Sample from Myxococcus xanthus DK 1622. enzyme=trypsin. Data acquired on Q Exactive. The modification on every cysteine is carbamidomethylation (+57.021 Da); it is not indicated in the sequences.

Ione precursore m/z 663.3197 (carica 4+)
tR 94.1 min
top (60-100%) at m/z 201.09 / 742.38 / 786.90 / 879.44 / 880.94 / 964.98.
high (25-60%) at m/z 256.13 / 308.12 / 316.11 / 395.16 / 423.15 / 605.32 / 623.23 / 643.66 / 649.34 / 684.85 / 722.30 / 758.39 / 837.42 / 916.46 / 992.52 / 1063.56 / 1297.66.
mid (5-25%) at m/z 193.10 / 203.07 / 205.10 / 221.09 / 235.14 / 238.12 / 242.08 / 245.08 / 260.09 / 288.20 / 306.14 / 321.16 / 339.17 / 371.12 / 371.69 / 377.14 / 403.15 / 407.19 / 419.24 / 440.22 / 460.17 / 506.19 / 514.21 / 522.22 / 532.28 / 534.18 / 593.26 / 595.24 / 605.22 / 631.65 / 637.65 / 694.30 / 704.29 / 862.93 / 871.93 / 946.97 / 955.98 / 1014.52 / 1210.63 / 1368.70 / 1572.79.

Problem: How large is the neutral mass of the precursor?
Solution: Take the m/z, subtract 1.00728, multiply what remains by 4, and you get 2649.250 Da.

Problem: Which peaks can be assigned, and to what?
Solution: 288.20: y2 +LR; 419.24: y3 +M; 605.32: y4 +W; 742.38: y5 +H; 371.69: y5²⁺; 879.44: y6 +H; 440.22: y6²⁺; 992.52: y7 +L; 1063.56: y8 +A; 532.28: y8²⁺; 1210.63: y9 +F; 1297.66: y10 +S; 649.34: y10²⁺; 1368.70: y11 +A; 684.85: y11²⁺; 758.39: y12²⁺ +F; 1572.79: y13 +G; 786.90: y13²⁺; 837.42: y14²⁺ +T; 880.94: y15²⁺ +S; 916.46: y16²⁺ +A; 964.98: y17²⁺ +P; 643.66: y17³⁺; 1014.52: y18²⁺ +V; 201.09: b2 +AE; 316.11: b3 +D; 403.15: b4 +S; 460.17: b5 +G; 623.23: b6 +Y; 722.30: b7 +V; 871.93: y15-H2O²⁺; 955.98: y17-H2O²⁺; 605.22: b6-H2O; 704.29: b7-H2O; 595.24: a6; 694.30: a7; 193.10: int GY-CO; 203.07: int DS; 205.10: int GF; 221.09: int GY; 238.12: int PAS-H2O; 242.08: int DSG-H2O; 245.08: int ED; 256.13: int PAS; 260.09: int DSG; 306.14: int TGF; 308.12: int SGY; 407.19: int SGYV; 423.15: int DSGY

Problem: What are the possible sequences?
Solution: AEDSGYVPASTGFASFALHHWMLR (99%)

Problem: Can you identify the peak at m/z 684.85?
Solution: m/z 684.85 is y11²⁺: the last 11 residues (ASFALHHWMLR), charge 2+.